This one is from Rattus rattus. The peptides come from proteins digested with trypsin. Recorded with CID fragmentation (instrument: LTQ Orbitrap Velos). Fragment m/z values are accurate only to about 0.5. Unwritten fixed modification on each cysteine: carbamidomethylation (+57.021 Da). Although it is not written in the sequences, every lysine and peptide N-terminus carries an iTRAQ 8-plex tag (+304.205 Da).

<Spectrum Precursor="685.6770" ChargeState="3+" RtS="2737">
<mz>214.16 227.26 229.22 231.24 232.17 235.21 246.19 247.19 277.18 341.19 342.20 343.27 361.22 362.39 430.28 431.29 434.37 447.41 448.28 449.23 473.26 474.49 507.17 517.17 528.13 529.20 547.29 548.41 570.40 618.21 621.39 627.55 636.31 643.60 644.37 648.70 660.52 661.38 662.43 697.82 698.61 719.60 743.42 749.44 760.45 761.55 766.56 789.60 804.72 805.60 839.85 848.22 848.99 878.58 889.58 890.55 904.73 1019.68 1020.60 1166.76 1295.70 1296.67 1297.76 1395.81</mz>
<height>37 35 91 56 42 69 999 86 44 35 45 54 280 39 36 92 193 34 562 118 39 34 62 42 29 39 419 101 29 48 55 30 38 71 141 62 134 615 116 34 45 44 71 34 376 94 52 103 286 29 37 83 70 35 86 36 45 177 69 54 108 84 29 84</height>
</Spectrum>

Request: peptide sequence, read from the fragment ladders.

With m/z 685.6770 and charge 3+, the precursor has a neutral mass of 2054.009 Da.

The y ions, taken from the C-terminus, build up from water plus a proton (19.018):
y2 246.19: +227.17 = tentatively A + R, or L/I + N, or Q + V, order unknown
y3 361.22: +115.03 = D
y4 448.28: +87.06 = S
y5 547.29: +99.01 = V
y6 661.38: +114.09 = N
y7 760.45: +99.07 = V
y8 889.58: +129.13 = E
y 1395.81: +506.23 = a gap that this step does not resolve
The gap from the last y ion to the whole peptide (MH+) is 659.21, which corresponds to a gap that this step does not resolve

b-ion ladder, read starting at the N-terminus, from a single proton (1.007):
b1 434.37: +433.36 = E with the terminal +304.21
b3 660.52: +226.15 = tentatively E + P, or L/I + L/I, order unknown
b4 789.60: +129.08 = E
b6 1019.68: +230.08 = tentatively D + D, or E + T, or M + V, order unknown
b7 1166.76: +147.08 = F
b8 1295.70: +128.94 = E

So far the sequence reads E<gap 226.15>E<gap 230.08>FEVNVSD<gap 227.17>, with masses in place of the unread parts.

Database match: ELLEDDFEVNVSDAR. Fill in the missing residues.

- LL: calculated 226.168, observed 226.15
- DD: calculated 230.054, observed 230.08
- AR: calculated 227.138, observed 227.17
The whole peptide comes to 2054.011 Da, against 2054.009 measured.

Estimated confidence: 99%
Peak annotations: 246.19: y2 | 661.38: y6 | 448.28: y4 | 547.29: y5 | 760.45: y7 | 804.72: b11(2+) | 361.22: y3 | 434.37: b1 | 1019.68: b6 | 644.37: y6-17 | 660.52: b3 | 449.23: y4+i | 662.43: y6+i | 1295.70: b8 | 789.60: b4 | 548.41: y5+i | 431.29: y4-17 | 229.22: y2-17 | 889.58: y8 | 1296.67: b8+i | 1395.81: y12 | 848.22: b12(2+) | 743.42: y7-17 | 1020.60: b6+i | 343.27: y3-18 | 1166.76: b7 | 698.61: y12(2+) | 362.39: y3+i | 430.28: y4-18 | 890.55: y8+i